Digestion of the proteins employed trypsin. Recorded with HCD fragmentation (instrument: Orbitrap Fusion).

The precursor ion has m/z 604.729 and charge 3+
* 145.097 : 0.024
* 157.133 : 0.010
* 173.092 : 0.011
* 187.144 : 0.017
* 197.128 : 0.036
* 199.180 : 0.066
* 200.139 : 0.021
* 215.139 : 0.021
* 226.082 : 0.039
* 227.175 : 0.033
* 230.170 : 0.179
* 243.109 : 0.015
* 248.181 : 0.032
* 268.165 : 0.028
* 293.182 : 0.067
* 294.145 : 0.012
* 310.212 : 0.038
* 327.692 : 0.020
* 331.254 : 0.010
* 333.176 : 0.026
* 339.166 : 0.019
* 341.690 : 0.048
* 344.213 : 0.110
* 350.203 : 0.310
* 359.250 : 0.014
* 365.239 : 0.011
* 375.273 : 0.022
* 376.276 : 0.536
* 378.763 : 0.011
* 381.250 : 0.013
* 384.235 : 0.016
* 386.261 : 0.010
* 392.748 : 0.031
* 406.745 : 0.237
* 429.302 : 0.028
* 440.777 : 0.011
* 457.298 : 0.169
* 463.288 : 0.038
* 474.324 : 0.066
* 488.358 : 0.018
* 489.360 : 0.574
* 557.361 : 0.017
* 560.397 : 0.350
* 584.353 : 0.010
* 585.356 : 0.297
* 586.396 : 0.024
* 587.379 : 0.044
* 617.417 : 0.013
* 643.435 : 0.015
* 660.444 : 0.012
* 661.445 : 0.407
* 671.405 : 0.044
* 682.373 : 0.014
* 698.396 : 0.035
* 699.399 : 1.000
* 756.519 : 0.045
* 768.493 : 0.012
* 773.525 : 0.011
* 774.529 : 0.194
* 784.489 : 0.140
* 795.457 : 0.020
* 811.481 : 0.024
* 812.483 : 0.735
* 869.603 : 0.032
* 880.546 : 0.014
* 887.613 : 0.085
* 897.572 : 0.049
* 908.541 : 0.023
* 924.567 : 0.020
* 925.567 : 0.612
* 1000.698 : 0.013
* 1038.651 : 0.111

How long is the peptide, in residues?
Residues: 12.

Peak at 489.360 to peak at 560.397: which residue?
The observed gap, 71.037, agrees with the residue mass of alanine (A), 71.037.

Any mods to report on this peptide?
The answer is yes: a TMT 6/10/11-plex tag on the N-terminus and a TMT 6/10/11-plex tag on K12.

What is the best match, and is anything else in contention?
(tmt)-NLQNLLILTAIK(tmt) 99%

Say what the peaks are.
376.276 → y1
489.360 → y2
560.397 → y3
661.445 → y4
774.529 → y5
887.613 → y6
1000.698 → y7
344.213 → b1
457.298 → b2
585.356 → b3
699.399 → b4
812.483 → b5
925.567 → b6
1038.651 → b7
359.250 → y1-NH3
643.435 → y4-H2O
756.519 → y5-H2O
378.763 → y5-H2O++
869.603 → y6-H2O
682.373 → b4-NH3
795.457 → b5-NH3
908.541 → b6-NH3
429.302 → a2
557.361 → a3
671.405 → a4
784.489 → a5
897.572 → a6
145.097 → TA-CO internal
173.092 → TA internal
187.144 → LT-CO internal
197.128 → LT-H2O internal
199.180 → LL-CO internal
215.139 → LT internal
227.175 → LL internal
243.109 → QN internal
230.170 → whole tag